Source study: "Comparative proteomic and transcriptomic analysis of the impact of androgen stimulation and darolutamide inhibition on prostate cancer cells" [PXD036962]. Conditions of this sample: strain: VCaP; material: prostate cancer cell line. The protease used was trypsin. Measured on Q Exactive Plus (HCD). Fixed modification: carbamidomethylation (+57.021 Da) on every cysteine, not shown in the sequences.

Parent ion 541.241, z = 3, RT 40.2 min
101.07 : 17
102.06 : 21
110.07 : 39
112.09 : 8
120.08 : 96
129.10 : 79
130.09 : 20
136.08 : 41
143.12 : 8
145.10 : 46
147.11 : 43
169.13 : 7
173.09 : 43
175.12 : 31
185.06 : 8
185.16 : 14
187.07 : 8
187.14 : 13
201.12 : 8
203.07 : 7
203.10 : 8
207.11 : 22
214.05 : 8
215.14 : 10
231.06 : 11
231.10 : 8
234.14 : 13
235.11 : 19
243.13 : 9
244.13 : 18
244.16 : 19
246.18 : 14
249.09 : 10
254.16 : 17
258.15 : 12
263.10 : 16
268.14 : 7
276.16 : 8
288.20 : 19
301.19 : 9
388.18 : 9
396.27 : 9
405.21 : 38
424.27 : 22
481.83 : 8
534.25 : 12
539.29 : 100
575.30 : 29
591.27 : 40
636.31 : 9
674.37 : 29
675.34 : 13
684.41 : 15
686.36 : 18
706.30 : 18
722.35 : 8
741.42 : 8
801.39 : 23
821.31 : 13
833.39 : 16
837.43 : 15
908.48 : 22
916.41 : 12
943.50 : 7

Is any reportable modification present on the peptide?
Modifications to report: none.

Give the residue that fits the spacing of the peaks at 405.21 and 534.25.
For a gap of 129.04, the match is glutamate (E), with residue mass 129.04.

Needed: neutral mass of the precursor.
With 1.00728 as the proton mass, (m/z − 1.00728) × 3 = 1620.701 Da.

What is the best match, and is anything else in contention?
RPGLDFDDDGEGNSK
Confidence in the match: 0.99

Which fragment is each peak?
b5 = 539.29; Imm-F = 120.08; y1-H2O = 129.10; y1 = 147.11; y6 = 591.27; y4 = 405.21; b7 = 801.39; b4 = 424.27; Imm-E = 102.06; y1-NH3 = 130.09; y7 = 706.30; b6 = 686.36; b2 = 254.16; y2 = 234.14; y8 = 821.31; y5 = 534.25; b8 = 916.41; a4 = 396.27; y4-NH3 = 388.18; Imm-R-NH3 = 112.09

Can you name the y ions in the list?
y1, y2, y4, y5, y6, y7 and y8.

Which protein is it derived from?
Aryl hydrocarbon receptor nuclear translocator (ARNT, P27540), residues 44 to 58.

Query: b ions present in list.
b2, b4, b5, b6, b7 and b8.

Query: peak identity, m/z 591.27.
mz=591.27; ion=y6; description=the last 6 residues (GEGNSK), charge 1+